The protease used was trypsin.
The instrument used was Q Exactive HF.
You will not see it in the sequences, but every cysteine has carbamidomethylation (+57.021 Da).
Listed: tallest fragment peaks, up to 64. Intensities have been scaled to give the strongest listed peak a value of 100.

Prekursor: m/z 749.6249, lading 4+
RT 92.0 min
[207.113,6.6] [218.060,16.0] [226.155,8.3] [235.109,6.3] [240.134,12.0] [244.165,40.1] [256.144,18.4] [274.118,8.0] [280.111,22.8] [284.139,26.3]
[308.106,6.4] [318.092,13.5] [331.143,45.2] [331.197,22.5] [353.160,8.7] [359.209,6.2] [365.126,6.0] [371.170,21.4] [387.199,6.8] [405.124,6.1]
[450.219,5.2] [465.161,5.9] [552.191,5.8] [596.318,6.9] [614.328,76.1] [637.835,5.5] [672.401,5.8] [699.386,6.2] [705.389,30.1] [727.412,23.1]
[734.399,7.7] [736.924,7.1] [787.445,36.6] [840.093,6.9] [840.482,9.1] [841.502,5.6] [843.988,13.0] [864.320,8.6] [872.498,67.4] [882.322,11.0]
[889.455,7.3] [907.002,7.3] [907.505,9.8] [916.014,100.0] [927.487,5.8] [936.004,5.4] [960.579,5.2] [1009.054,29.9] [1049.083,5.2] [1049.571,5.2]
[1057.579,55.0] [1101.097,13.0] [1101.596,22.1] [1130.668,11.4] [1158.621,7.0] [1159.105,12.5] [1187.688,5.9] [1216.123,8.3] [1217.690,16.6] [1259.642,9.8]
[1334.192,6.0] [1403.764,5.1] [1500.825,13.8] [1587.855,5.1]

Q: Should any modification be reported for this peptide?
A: No.

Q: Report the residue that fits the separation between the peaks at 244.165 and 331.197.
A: The step is 87.032; serine (S) has residue mass 87.032 and matches it.

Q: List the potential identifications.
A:
1. LGCFSDDSPWSGITERPLHILPWSPK: near certain

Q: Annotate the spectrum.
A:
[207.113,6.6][int FS-28] [218.060,16.0][int GC] [226.155,8.3][y2-18] [235.109,6.3][int FS] [240.134,12.0][unknown] [244.165,40.1][y2] [256.144,18.4][int PW-28] [274.118,8.0][int WS] [280.111,22.8][int CF-28] [284.139,26.3][int PW]
[308.106,6.4][int CF] [318.092,13.5][int SDD] [331.143,45.2][b3] [331.197,22.5][y3] [353.160,8.7][int SPW-18] [359.209,6.2][unknown] [365.126,6.0][int GCF] [371.170,21.4][int SPW] [387.199,6.8][int TER] [405.124,6.1][int SDDS]
[450.219,5.2][unknown] [465.161,5.9][int FSDD] [552.191,5.8][unknown] [596.318,6.9][y5-18] [614.328,76.1][y5] [637.835,5.5][unknown] [672.401,5.8][y11^2+] [699.386,6.2][unknown] [705.389,30.1][y18^3+] [727.412,23.1][y6]
[734.399,7.7][y19^3+] [736.924,7.1][y12^2+] [787.445,36.6][y13^2+] [840.093,6.9][y22^3+] [840.482,9.1][unknown] [841.502,5.6][unknown] [843.988,13.0][y14^2+] [864.320,8.6][b8-18] [872.498,67.4][y15^2+] [882.322,11.0][b8]
[889.455,7.3][unknown] [907.002,7.3][y16-18^2+] [907.505,9.8][y16-17^2+] [916.014,100.0][y16^2+] [927.487,5.8][unknown] [936.004,5.4][unknown] [960.579,5.2][unknown] [1009.054,29.9][y17^2+] [1049.083,5.2][unknown] [1049.571,5.2][unknown]
[1057.579,55.0][y18^2+] [1101.097,13.0][y19^2+] [1101.596,22.1][y19^2+ M+1] [1130.668,11.4][unknown] [1158.621,7.0][unknown] [1159.105,12.5][unknown] [1187.688,5.9][y10] [1216.123,8.3][y21^2+] [1217.690,16.6][unknown] [1259.642,9.8][y22^2+]
[1334.192,6.0][unknown] [1403.764,5.1][unknown] [1500.825,13.8][unknown] [1587.855,5.1][unknown]

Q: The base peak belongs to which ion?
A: The peak at m/z 916.014 is y16^2+: the last 16 residues (SGITERPLHILPWSPK), charge 2+.

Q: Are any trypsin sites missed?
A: No missed sites.

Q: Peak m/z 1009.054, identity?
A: m/z 1009.054 is y17^2+: the last 17 residues (WSGITERPLHILPWSPK), charge 2+.

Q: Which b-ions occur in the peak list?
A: b3 and b8.